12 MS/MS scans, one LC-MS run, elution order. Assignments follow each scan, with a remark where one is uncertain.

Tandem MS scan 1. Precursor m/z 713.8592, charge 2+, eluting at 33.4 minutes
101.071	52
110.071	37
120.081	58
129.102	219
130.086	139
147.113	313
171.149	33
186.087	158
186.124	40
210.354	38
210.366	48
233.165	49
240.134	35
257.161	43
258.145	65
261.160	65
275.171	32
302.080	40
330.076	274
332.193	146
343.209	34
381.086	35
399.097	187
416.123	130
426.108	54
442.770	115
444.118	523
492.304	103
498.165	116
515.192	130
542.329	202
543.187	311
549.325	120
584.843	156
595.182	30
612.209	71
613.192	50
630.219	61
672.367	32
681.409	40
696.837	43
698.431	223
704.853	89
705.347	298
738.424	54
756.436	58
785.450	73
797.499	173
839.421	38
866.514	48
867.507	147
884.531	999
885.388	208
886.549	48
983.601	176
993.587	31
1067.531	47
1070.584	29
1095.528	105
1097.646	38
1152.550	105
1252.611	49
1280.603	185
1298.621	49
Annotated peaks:
imm. Q 101.071
y1-H2O+ 129.102
y1-NH3+ 130.086
y1+ 147.113
internal-AN 186.087
y2-H2O+ 257.161
y2-NH3+ 258.145
y2+ 275.171
a3+ 302.080
b3+ 330.076
y3+ 332.193
internal-SVR 343.209
a4+ 416.123
b4-H2O+ 426.108
y8++ 442.770
b4+ 444.118
y9++ 492.304
a5+ 515.192
y5+ 542.329
b5+ 543.187
y10++ 549.325
y11++ 584.843
b6-H2O+ 612.209
b6-NH3+ 613.192
b6+ 630.219
y6-NH3+ 681.409
y6+ 698.431
precursor-H2O++ 704.853
precursor-NH3++ 705.347
y7+ 797.499
y8-H2O+ 866.514
y8-NH3+ 867.507
y8+ 884.531
b8+ 885.388
y9+ 983.601
a10+ 1067.531
b10+ 1095.528
y10+ 1097.646
b11+ 1152.550
a12+ 1252.611
b12+ 1280.603
Interpretation: C(pyrocam)DANVSVRPLGQK
P(correct): 75%
Runners-up: none found
Measured neutral mass: 1425.704 Da

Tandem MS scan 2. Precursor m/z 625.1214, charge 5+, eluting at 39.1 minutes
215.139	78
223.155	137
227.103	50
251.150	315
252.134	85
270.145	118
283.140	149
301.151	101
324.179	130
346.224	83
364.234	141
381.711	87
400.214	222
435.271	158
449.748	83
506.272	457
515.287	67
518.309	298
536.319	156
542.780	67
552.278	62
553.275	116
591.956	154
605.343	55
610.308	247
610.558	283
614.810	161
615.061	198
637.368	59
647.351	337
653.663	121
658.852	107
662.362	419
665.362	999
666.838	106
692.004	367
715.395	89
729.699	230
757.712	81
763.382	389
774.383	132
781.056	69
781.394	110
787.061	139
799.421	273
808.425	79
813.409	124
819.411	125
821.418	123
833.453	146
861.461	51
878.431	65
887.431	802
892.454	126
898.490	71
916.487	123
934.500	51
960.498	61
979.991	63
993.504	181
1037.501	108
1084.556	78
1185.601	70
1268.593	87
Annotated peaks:
internal-TI 215.139
a2+ 223.155
internal-EP 227.103
b2+ 251.150
internal-PAT-H2O 252.134
internal-PAT 270.145
internal-DGK 301.151
b6-H2O++ 324.179
b3-H2O+ 346.224
b3+ 364.234
b7++ 381.711
y7++ 400.214
b4+ 435.271
y8++ 449.748
y4+ 506.272
b10-H2O++ 515.287
b5-H2O+ 518.309
b5+ 536.319
y10++ 542.780
y26^5 552.278
y16+++ 591.956
y5+ 605.343
a6+ 637.368
b6-H2O+ 647.351
y18+++ 653.663
y6+ 662.362
b6+ 665.362
y12++ 666.838
y19+++ 692.004
y20+++ 729.699
y21+++ 763.382
y14++ 774.383
y22+++ 787.061
y7+ 799.421
y23+++ 819.411
b8+ 833.453
y16-H2O++ 878.431
y16++ 887.431
y8+ 898.490
b9-H2O+ 916.487
b9+ 934.500
y18++ 979.991
y19++ 1037.501
y10+ 1084.556
y11+ 1185.601
Interpretation: HLIATEPATIDGKPESQFTGEVHGVPSFR selected as M+1
P(correct): 99%
Runners-up: none found
PTMs: none; Molecular formula: C139H214N38O44; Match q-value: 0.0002; Measured neutral mass: 3120.571 Da (M+1 peak)

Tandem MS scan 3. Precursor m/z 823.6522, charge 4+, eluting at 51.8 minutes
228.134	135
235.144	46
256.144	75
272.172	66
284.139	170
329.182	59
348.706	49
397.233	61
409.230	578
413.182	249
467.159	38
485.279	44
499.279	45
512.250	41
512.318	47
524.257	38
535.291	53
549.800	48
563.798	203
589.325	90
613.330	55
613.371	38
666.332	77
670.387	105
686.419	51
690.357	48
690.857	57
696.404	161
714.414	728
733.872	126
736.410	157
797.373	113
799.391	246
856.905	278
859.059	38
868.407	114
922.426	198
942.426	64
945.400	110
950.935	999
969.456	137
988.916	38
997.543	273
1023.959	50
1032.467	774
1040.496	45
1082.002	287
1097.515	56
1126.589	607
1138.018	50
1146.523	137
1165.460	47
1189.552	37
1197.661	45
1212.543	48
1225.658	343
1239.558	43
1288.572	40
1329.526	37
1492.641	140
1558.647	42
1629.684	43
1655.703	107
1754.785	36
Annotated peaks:
internal-PW-CO 256.144
y2+ 272.172
internal-PW 284.139
b6-H2O++ 348.706
b7-H2O++ 397.233
y3+ 409.230
internal-PWE 413.182
internal-YGMD 467.159
b8++ 499.279
internal-PWEV 512.250
b4+ 512.318
y4+ 524.257
b9++ 563.798
y10++ 589.325
b10++ 613.330
b5+ 613.371
a6+ 686.419
y12++ 690.357
y12++ isotope 690.857
b6-H2O+ 696.404
b6+ 714.414
y13++ 733.872
y6+ 736.410
y14++ 799.391
y15++ 856.905
y22+++ 859.059
y16++ 922.426
y17-NH3++ 942.426
y17++ 950.935
b8+ 997.543
y18-NH3++ 1023.959
y18++ 1032.467
y19++ 1082.002
b9+ 1126.589
y20-NH3++ 1138.018
y20++ 1146.523
a10+ 1197.661
b10+ 1225.658
y21++ 1239.558
Interpretation: RILETTPWEVYGMDMSSDRLGDLVDHPR selected as M+3
P(correct): 99%
Runners-up: none found
PTMs: none; Molecular formula: C142H222N40O46S2; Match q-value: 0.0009; Measured neutral mass: 3290.580 Da (M+3 peak)

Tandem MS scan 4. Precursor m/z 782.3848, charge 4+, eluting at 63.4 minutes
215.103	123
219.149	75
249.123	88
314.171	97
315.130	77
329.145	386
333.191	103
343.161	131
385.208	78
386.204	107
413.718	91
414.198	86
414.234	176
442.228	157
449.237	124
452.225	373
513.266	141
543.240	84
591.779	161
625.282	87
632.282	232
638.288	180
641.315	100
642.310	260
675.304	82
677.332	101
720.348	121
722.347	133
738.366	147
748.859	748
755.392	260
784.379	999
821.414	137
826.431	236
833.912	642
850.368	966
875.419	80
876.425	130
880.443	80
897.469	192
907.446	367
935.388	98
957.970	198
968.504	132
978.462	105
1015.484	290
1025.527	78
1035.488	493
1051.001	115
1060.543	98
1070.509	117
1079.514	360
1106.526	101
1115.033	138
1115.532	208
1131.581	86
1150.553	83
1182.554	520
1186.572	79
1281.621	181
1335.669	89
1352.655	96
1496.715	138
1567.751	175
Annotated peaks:
b2+ 215.103
internal-TF 249.123
internal-IAE 314.171
internal-AGAD 315.130
b3+ 329.145
internal-FGK 333.191
internal-DNI 343.161
internal-AEIA 385.208
internal-DNIA 414.198
a4+ 414.234
b4+ 442.228
y4+ 452.225
b5+ 513.266
y11++ 591.779
b6-NH3+ 625.282
y6+ 638.288
y12++ 641.315
b6+ 642.310
y14++ 720.348
b7-NH3+ 738.366
y15++ 748.859
b7+ 755.392
y16++ 784.379
b8+ 826.431
y17++ 833.912
y8+ 850.368
b9-NH3+ 880.443
b9+ 897.469
y18++ 907.446
y19++ 957.970
b10+ 968.504
y9+ 978.462
y20++ 1015.484
b11+ 1025.527
y10+ 1035.488
y21++ 1051.001
y22-H2O++ 1070.509
y22++ 1079.514
y23-NH3++ 1106.526
y23++ 1115.033
y23++ isotope 1115.532
y24++ 1150.553
y11+ 1182.554
y12+ 1281.621
y13+ 1352.655
y15+ 1496.715
y16+ 1567.751
Interpretation: VDNIAEIAAAGADTFVAGSAVFGKPDADGGYR selected as M+1
P(correct): 99%
Runners-up: none found
PTMs: none; Molecular formula: C137H209N37O47; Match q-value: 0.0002; Measured neutral mass: 3125.510 Da (M+1 peak)

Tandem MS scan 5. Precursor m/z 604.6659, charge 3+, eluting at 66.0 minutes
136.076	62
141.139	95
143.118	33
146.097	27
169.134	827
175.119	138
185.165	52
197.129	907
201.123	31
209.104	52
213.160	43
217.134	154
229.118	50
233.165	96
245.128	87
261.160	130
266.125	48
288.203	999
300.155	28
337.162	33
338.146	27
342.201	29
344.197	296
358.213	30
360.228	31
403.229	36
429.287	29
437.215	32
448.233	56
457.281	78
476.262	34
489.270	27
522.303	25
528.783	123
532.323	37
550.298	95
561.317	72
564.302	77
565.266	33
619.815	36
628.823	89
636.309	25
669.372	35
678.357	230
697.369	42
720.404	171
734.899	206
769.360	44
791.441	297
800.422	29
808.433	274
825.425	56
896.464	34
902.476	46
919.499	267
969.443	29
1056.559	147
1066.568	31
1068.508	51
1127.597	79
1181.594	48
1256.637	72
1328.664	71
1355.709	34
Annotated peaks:
a2+ 169.134
y1+ 175.119
internal-LV-CO 185.165
b2+ 197.129
internal-VE-CO 201.123
internal-AH 209.104
internal-LV 213.160
internal-VE 229.118
internal-FL-CO 233.165
internal-FL 261.160
internal-HQ 266.125
y2+ 288.203
internal-VEA 300.155
internal-AHQ 337.162
internal-EAH 338.146
internal-LVE 342.201
b3+ 344.197
internal-FLV 360.228
y3+ 403.229
a4+ 429.287
internal-VEAH 437.215
b4+ 457.281
internal-FLVE 489.270
y9++ 528.783
y4+ 550.298
y10++ 564.302
y11-H2O++ 619.815
y11++ 628.823
y12++ 678.357
y6+ 720.404
y13++ 734.899
y7+ 791.441
y14++ 808.433
y8-NH3+ 902.476
y8+ 919.499
y9+ 1056.559
y10+ 1127.597
y11+ 1256.637
y12+ 1355.709
Interpretation: (+26)-VAFLVEAHQAGIFDIR
P(correct): 80%
Runners-up: none found
Measured neutral mass: 1810.976 Da

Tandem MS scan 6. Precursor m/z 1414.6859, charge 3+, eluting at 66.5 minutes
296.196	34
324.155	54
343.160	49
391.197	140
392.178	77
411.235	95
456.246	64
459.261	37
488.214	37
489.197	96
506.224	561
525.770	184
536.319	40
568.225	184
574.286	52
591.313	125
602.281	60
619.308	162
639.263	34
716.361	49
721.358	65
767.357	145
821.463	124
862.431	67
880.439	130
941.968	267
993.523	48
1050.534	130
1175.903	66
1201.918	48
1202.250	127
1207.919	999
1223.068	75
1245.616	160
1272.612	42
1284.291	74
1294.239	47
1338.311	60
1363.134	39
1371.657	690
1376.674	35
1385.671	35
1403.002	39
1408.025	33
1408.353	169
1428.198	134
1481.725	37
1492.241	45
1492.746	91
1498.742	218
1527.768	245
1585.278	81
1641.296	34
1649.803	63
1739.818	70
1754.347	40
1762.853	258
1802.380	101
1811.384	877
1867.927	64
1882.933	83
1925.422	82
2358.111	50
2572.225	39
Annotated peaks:
internal-PPE 324.155
internal-LDN 343.160
b3+ 391.197
y6++ 411.235
b4-H2O+ 488.214
b4-NH3+ 489.197
b4+ 506.224
y8++ 525.770
y4+ 536.319
internal-PPEED 568.225
a5+ 591.313
b5-NH3+ 602.281
b5+ 619.308
internal-PPEEDA 639.263
b6+ 716.361
y11++ 721.358
y6+ 821.463
y15++ 941.968
y8+ 1050.534
y20++ 1223.068
y21++ 1272.612
y34+++ 1338.311
y23-NH3++ 1363.134
y23++ 1371.657
b12+ 1385.671
precursor-H2O+++ 1408.025
precursor-NH3+++ 1408.353
y24++ 1428.198
y25++ 1492.241
y25++ isotope 1492.746
b13+ 1498.742
y26++ 1527.768
y27++ 1585.278
y28-NH3++ 1641.296
y28++ 1649.803
y30-NH3++ 1754.347
y30++ 1762.853
y31-H2O++ 1802.380
y31++ 1811.384
y32++ 1867.927
y15+ 1882.933
y33++ 1925.422
b21+ 2358.111
Interpretation: NLYDLPPEEDAKIPTVC(cam)SSLDQALEYLDNDREFLTR selected as M+2
P(correct): 99%
Runners-up: none found
PTMs: carbamidomethylation on C17; Molecular formula: C185H287N47O65S; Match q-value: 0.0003; Measured neutral mass: 4241.036 Da (M+2 peak)

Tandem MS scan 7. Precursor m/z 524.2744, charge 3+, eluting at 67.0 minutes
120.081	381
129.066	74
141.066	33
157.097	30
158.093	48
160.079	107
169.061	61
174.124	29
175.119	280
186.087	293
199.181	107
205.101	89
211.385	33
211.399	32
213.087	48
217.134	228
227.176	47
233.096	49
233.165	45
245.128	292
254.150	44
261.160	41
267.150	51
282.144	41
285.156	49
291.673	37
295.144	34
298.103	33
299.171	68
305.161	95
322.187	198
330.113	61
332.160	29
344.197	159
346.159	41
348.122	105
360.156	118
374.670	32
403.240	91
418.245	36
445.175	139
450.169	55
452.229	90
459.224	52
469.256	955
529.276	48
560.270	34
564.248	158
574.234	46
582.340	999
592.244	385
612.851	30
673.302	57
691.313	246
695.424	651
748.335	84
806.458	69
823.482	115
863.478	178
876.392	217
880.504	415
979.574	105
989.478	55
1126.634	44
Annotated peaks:
imm. F 120.081
internal-VG 157.097
y1-NH3+ 158.093
y1+ 175.119
internal-GQ 186.087
internal-LI-CO 199.181
a2+ 205.101
internal-DP 213.087
internal-PF-CO 217.134
internal-LI 227.176
b2+ 233.096
internal-IF-CO 233.165
internal-PF 245.128
internal-IF 261.160
internal-FF-CO 267.150
internal-VGQ 285.156
y4++ 291.673
internal-FF 295.144
internal-GQL 299.171
y2-NH3+ 305.161
y2+ 322.187
b3-H2O+ 330.113
internal-PFV 344.197
b3+ 348.122
internal-DPF 360.156
b4+ 445.175
y3-NH3+ 452.229
internal-DPFV 459.224
y3+ 469.256
internal-PFVGQ 529.276
a5+ 564.248
b5-H2O+ 574.234
y4+ 582.340
b5+ 592.244
b6-H2O+ 673.302
b6+ 691.313
y5+ 695.424
b7+ 748.335
y6-NH3+ 806.458
y6+ 823.482
y7-NH3+ 863.478
b8+ 876.392
y7+ 880.504
y8+ 979.574
b9+ 989.478
y9+ 1126.634
Interpretation: MTDPFVGQLIFFR
P(correct): 99%
Runners-up: none found
PTMs: none; Molecular formula: C75H111N17O18S; Error: -0.0 ppm; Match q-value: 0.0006; Measured neutral mass: 1569.801 Da

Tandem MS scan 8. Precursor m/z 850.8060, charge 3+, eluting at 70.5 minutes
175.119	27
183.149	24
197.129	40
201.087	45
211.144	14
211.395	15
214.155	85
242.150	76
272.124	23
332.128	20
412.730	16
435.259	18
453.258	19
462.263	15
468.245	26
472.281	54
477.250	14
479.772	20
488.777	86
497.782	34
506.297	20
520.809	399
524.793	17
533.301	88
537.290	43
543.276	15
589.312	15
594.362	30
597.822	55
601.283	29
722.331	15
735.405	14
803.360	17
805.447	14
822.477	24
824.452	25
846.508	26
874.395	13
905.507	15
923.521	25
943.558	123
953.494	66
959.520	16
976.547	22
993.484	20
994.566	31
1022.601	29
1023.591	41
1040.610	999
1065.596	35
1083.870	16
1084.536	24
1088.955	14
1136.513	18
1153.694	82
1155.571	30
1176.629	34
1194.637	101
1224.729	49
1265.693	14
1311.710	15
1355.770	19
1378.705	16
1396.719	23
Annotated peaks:
y1+ 175.119
internal-LP-CO 183.149
internal-AE 201.087
internal-LP 211.144
a2+ 214.155
b2+ 242.150
internal-AAE 272.124
internal-AEM 332.128
b4-NH3+ 435.259
internal-PIAAD 468.245
y9++ 472.281
b5-NH3+ 506.297
y10++ 520.809
b6+ 594.362
b8-NH3+ 805.447
b8+ 822.477
y8+ 846.508
b9-H2O+ 905.507
b9+ 923.521
y9+ 943.558
b10-H2O+ 976.547
b10+ 994.566
y10-H2O+ 1022.601
y10-NH3+ 1023.591
y10+ 1040.610
b11+ 1065.596
y11+ 1153.694
b12-H2O+ 1176.629
b12+ 1194.637
y12+ 1224.729
y13+ 1355.770
b14-H2O+ 1378.705
b14+ 1396.719
Interpretation: QLPIAADLTAAEMALPPGTTLVLSR selected as M+1
P(correct): 99%
Runners-up: none found
PTMs: none; Molecular formula: C113H193N29O35S; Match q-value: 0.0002; Measured neutral mass: 2549.396 Da (M+1 peak)

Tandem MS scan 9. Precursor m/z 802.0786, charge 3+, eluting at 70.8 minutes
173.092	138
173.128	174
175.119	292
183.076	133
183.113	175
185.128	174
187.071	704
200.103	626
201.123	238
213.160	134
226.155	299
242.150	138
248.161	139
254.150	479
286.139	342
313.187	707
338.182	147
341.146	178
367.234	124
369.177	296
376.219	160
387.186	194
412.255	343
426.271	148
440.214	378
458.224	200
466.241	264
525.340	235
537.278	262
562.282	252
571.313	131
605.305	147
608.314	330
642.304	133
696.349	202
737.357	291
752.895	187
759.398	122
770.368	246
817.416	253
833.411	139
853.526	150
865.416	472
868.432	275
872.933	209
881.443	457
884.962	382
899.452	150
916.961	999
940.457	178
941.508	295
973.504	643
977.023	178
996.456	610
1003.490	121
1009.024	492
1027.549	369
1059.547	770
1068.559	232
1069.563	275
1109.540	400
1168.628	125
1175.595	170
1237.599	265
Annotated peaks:
internal-TA 173.092
internal-VT-CO 173.128
internal-VT-H2O 183.113
internal-AL 185.128
b2+ 187.071
internal-AQ 200.103
internal-VT 201.123
internal-IV 213.160
y2+ 248.161
b3+ 286.139
internal-LAQ 313.187
b4-H2O+ 369.177
y4+ 376.219
b4+ 387.186
b5-H2O+ 440.214
b5+ 458.224
y6+ 562.282
b6+ 571.313
y13++ 696.349
y14++ 752.895
y15++ 817.416
y8+ 833.411
y16-NH3++ 872.933
y16++ 881.443
y17-CH4SO++ 884.962
b9+ 899.452
y17++ 916.961
y18-CH4SO++ 941.508
y18++ 973.504
y19-CH4SO++ 977.023
y19++ 1009.024
y10-H2O+ 1027.549
y20++ 1059.547
Interpretation: DAVTALAQELAQM(ox)IVRDGEGATK selected as M+1
P(correct): 99%
Runners-up: none found
PTMs: oxidation on M13; Molecular formula: C100H171N29O37S; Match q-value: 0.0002; Measured neutral mass: 2403.214 Da (M+1 peak)

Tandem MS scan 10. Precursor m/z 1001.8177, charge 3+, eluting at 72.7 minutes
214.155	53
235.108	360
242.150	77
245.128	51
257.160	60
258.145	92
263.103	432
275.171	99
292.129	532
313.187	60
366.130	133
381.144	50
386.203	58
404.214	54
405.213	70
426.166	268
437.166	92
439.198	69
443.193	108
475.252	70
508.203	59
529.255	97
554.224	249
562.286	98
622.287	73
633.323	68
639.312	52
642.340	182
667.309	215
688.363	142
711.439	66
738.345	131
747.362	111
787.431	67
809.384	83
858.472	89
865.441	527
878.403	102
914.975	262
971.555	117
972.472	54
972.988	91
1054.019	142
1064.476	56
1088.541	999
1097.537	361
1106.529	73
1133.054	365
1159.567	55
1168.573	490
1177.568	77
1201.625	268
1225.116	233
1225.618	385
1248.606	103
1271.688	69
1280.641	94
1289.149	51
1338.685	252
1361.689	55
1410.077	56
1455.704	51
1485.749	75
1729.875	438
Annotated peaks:
internal-QL-CO 214.155
a2+ 235.108
internal-QL 242.150
internal-PF 245.128
y2-H2O+ 257.160
y2-NH3+ 258.145
b2+ 263.103
y2+ 275.171
internal-YQ 292.129
internal-QLA 313.187
internal-SYD 366.130
y3-H2O+ 386.203
y3+ 404.214
internal-YQL 405.213
b3+ 426.166
internal-ASYD 437.166
internal-FYQ 439.198
y4+ 475.252
internal-PFFH 529.255
b4+ 554.224
y5+ 562.286
y6+ 633.323
a5+ 639.312
internal-PFFHL 642.340
b5+ 667.309
b6+ 738.345
y7+ 747.362
b7+ 809.384
y15++ 865.441
y8+ 878.403
y16++ 914.975
y18++ 1054.019
y10+ 1088.541
y19++ 1097.537
y20++ 1133.054
y21-H2O++ 1159.567
y21++ 1168.573
y11+ 1201.625
y22++ 1225.116
y22++ isotope 1225.618
y23-NH3++ 1280.641
y23++ 1289.149
y12+ 1338.685
y13+ 1485.749
y15+ 1729.875
Interpretation: DFYQLAASYDVPFFHLPLMNASAEQK selected as M+1
P(correct): 99%
Runners-up: none found
PTMs: none; Molecular formula: C140H200N32O40S; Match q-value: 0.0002; Measured neutral mass: 3002.431 Da (M+1 peak)

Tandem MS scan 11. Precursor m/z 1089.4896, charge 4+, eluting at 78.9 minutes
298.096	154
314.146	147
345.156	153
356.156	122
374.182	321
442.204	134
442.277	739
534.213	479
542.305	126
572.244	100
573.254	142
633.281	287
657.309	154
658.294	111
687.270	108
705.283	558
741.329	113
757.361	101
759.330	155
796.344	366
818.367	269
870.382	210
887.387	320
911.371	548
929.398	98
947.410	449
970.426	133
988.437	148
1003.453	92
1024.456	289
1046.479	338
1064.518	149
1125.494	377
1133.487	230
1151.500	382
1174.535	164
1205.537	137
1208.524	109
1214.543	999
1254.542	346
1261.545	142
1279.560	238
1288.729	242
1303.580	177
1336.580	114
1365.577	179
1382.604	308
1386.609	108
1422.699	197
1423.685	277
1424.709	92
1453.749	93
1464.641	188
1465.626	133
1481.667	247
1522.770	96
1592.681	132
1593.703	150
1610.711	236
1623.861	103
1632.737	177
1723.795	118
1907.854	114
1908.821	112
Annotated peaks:
internal-C(cam)H 298.096
internal-GQQ 314.146
internal-PGNS 356.156
y3+ 374.182
y4+ 534.213
b6+ 573.254
y5+ 633.281
b7+ 759.330
y6+ 796.344
b8+ 887.387
y7+ 911.371
b9-H2O+ 970.426
b9+ 988.437
y8+ 1024.456
y9+ 1125.494
b10-H2O+ 1133.487
b10+ 1151.500
y21-H2O++ 1205.537
b11+ 1208.524
y21++ 1214.543
y10+ 1254.542
b12-H2O+ 1261.545
b12+ 1279.560
b13+ 1336.580
y11-NH3+ 1365.577
y11+ 1382.604
b14+ 1464.641
y12+ 1481.667
b15+ 1592.681
y13-NH3+ 1593.703
y13+ 1610.711
y14+ 1723.795
b18-H2O+ 1907.854
b18-NH3+ 1908.821
Interpretation: LAGSEDWQTYGAGQQFSVPGNSSFDIEVQETLDYVC(cam)HFA selected as M+2
P(correct): 98%
Runners-up: none found
PTMs: carbamidomethylation on C36; Molecular formula: C193H274N48O66S; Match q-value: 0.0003; Measured neutral mass: 4353.929 Da (M+2 peak)

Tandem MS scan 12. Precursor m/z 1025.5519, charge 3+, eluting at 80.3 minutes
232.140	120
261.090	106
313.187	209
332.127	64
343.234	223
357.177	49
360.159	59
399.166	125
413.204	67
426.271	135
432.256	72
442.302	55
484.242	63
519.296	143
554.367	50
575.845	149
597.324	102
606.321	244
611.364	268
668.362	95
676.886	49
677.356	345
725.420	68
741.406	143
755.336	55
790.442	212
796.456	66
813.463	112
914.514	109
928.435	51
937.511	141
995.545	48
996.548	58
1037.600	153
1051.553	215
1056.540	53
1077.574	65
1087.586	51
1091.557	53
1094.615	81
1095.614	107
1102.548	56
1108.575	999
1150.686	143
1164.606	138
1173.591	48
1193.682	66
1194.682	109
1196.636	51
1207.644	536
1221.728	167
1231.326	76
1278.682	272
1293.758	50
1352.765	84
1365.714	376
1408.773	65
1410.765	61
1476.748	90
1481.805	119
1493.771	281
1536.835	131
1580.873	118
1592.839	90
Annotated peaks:
y2+ 232.140
internal-ME 261.090
b3+ 313.187
internal-AME 332.127
internal-EVQ 357.177
internal-MEV 360.159
internal-PSLD 413.204
b4+ 426.271
y4+ 432.256
internal-PSLDA 484.242
b5+ 554.367
b11++ 575.845
internal-PSLDAL 597.324
y6+ 606.321
b12++ 611.364
b13++ 676.886
y7+ 677.356
b14++ 741.406
y8+ 790.442
y9+ 937.511
b10+ 1037.600
y10+ 1051.553
y11-NH3+ 1091.557
y11+ 1108.575
b11+ 1150.686
y12+ 1207.644
b12+ 1221.728
y13+ 1278.682
b13+ 1352.765
y14+ 1365.714
y15-NH3+ 1476.748
b14+ 1481.805
y15+ 1493.771
b15+ 1580.873
y16+ 1592.839
Interpretation: AQLLKPSLDALAMEVQSAVGNFIASSSLGR selected as M+1
P(correct): 99%
Runners-up: none found
PTMs: none; Molecular formula: C134H225N37O43S; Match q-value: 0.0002; Measured neutral mass: 3073.634 Da (M+1 peak)

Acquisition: This one is from Cupriavidus necator H16. Sample details: strain: H16 (DSM 428); genome: GCA_000009285.2; material: whole cells; setting: chemostat steady state; medium: minimal medium, ammonium limitation (fructose carbon source); dilution rate: 0.20 per hour. Digestion: trypsin. Run on Q Exactive HF, fragmented with HCD.